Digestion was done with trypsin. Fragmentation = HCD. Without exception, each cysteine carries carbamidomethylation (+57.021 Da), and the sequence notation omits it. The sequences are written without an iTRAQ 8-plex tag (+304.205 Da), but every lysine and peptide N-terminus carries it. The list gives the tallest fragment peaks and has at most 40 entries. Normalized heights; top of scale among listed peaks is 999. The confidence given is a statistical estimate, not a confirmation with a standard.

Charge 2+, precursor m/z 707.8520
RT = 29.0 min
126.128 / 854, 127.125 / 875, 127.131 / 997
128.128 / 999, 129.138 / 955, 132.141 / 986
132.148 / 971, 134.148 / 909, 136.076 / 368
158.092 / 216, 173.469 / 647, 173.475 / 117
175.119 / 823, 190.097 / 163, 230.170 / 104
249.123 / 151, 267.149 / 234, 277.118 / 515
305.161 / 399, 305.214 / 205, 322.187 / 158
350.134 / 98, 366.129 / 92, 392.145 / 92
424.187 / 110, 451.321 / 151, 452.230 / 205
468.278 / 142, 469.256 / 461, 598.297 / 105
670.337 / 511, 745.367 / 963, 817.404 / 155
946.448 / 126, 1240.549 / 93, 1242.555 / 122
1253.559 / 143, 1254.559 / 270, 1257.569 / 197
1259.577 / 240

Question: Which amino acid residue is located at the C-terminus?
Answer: Arginine, symbol R.

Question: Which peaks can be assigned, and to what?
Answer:
ion	m/z
y5	745.367
y1	175.119
b3	670.337
y3	469.256
y2-NH3	305.161
immonium Y	136.076
y1-NH3	158.092
y3-NH3	452.230
tag ion	305.214
y2	322.187
b4	817.404
b1	468.278
b5	946.448
int(FEF)	424.187
y4	598.297
int(SDF)	350.134
int(DFE)	392.145

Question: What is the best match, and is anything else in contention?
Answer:
  YSDFEFFR | 99%

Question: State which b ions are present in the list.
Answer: b1, b3, b4 and b5.

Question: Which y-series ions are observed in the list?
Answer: y1, y2, y3, y4 and y5.